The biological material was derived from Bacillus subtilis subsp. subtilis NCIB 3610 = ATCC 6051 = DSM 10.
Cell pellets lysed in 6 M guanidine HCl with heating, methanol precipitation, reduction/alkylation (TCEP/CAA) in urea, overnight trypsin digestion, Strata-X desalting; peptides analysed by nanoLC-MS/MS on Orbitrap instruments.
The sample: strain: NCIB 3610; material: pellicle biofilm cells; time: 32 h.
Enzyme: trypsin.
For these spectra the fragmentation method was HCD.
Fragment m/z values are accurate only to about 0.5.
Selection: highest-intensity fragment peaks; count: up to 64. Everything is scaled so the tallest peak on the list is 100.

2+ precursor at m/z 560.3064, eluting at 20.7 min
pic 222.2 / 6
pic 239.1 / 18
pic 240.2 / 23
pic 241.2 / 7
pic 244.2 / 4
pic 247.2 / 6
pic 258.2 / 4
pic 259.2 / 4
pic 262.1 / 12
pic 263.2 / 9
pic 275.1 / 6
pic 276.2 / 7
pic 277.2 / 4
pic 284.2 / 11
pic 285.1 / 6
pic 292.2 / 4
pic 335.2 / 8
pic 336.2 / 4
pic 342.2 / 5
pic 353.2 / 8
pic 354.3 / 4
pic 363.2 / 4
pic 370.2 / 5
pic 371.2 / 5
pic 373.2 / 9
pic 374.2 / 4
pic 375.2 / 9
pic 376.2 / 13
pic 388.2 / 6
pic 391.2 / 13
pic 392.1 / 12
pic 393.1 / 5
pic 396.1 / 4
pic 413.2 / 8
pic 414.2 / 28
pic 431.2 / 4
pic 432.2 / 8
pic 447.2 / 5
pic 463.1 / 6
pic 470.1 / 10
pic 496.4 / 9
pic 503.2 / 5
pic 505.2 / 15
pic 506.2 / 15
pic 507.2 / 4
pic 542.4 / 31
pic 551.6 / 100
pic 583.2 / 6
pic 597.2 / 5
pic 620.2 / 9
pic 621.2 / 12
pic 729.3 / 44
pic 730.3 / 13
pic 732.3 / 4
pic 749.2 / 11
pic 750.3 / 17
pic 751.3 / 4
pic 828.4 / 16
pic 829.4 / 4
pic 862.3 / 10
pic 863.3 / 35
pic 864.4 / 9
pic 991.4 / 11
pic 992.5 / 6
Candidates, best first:
  KYVPEDQIK | very strong, 99%
PTMs: none; Formula: C51H82N12O16; Theoretical neutral mass: 1118.5972 Da; Protein match: Amicoumacin kinase (amiN, O34640); Protein positions: 169-177; Observed mass: 1118.598 Da
Peaks accounted for:
ion	m/z
b2-17	275.1
b2	292.2
a3	363.2
y3-18	370.2
b3-18	373.2
y3	388.2
b3	391.2
b4-18	470.1
y8(2+)	496.4
y4	503.2
precursor-18(2+)	551.6
y6	729.3
y6+i	730.3
b6	732.3
y7	828.4
y7+i	829.4
y8	991.4
y8+i	992.5